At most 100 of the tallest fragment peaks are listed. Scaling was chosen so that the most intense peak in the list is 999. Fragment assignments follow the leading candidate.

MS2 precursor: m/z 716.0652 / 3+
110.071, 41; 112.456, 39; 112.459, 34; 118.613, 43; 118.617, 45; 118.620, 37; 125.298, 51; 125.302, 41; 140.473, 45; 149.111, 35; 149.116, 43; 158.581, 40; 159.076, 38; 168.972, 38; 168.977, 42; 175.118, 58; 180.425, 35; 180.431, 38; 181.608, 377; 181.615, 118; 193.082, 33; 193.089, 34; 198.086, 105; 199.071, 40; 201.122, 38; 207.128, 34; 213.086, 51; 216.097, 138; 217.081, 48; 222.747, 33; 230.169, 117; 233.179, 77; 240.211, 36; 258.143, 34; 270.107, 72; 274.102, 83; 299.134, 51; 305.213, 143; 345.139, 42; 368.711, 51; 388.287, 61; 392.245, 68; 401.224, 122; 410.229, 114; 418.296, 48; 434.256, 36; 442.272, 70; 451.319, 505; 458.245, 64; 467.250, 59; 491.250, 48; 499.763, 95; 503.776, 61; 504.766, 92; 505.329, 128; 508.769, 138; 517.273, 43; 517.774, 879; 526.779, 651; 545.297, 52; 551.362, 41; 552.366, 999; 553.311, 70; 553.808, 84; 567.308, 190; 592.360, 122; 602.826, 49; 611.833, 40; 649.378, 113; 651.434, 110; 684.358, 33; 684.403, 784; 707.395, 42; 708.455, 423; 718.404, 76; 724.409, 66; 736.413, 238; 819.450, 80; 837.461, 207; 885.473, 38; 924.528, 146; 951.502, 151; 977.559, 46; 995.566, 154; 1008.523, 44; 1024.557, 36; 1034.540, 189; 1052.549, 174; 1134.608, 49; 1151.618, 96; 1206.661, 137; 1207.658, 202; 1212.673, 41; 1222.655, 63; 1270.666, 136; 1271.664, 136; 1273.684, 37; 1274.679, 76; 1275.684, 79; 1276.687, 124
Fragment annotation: 451.319 = y1, 552.366 = y2, 651.434 = y3, 708.455 = y4, 924.528 = y6, 995.566 = y7, 392.245 = b1, 505.329 = b2, 592.360 = b3, 649.378 = b4, 736.413 = b5, 837.461 = b6, 951.502 = b7, 1052.549 = b8, 1151.618 = b9, 1222.655 = b10, 977.559 = y7-H2O, 718.404 = b5-H2O, 819.450 = b6-H2O, 1034.540 = b8-H2O, 1024.557 = a8, 258.143 = internal-LSG, 274.102 = internal-SEG, 345.139 = internal-ASEG, 305.213 = intact tag
Leading candidate: [TMTpro]-SLSGSTNTVASEGVTK[TMTpro] (prob. 0.99)
Modifications: a TMTpro tag on the N-terminus and a TMTpro tag on K16
Calculated monoisotopic mass: 2145.1774 Da
Backbone bonds with an ion: 14 of 15
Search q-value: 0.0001
Source protein: Syntaxin-binding protein 5-like (STXBP5L, Q9Y2K9)
Position in protein: 589-604
Order not fixed by the main ion series: S11-E12

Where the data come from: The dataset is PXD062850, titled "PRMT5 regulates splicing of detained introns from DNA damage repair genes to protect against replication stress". The analysed material came from Homo sapiens. The sample: material: Merkel cell carcinoma cells. Enzyme: trypsin. Setup: Orbitrap Eclipse, HCD.